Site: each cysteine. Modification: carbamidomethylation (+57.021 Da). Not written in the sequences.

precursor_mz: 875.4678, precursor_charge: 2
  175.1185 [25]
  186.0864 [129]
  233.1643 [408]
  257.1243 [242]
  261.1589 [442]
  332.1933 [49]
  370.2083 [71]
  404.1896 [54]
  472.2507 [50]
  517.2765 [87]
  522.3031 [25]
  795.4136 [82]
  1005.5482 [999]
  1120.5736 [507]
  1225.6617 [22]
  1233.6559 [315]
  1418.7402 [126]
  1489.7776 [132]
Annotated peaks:
| m/z | ion |
|---|---|
| 175.1185 | y1 |
| 186.0864 | GQ internal |
| 233.1643 | a2 |
| 257.1243 | AGQ internal |
| 261.1589 | b2 |
| 332.1933 | b3 |
| 370.2083 | AGQI internal |
| 404.1896 | FAGQ internal |
| 517.2765 | b5 |
| 522.3031 | y4 |
| 795.4136 | y6 |
| 1005.5482 | y8 |
| 1120.5736 | y9 |
| 1233.6559 | y10 |
| 1418.7402 | y12 |
| 1489.7776 | y13 |
ID: LFAGQIDPLSWFSLR (prob. 99%)
Calculated monoisotopic mass: 1748.9250 Da
Precursor error: -2.3 ppm
Matched intensity: 98%
Bond coverage: 8 of 14
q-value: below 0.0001
Stretches of unproven order: L1-F2, G4-Q5, P8-L9, S10-W11, F12-L14

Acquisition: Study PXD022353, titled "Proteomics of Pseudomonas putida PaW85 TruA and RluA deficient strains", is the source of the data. Species sampled: Pseudomonas putida KT2440. Sample details: strain: PaW85 (KT2440 isogenic); material: whole cells; genotype: rluA deletion; medium: M9 glucose + casamino acids; time: mid-log phase. Proteolysis: trypsin. What were the spectra measured on? LTQ Orbitrap XL.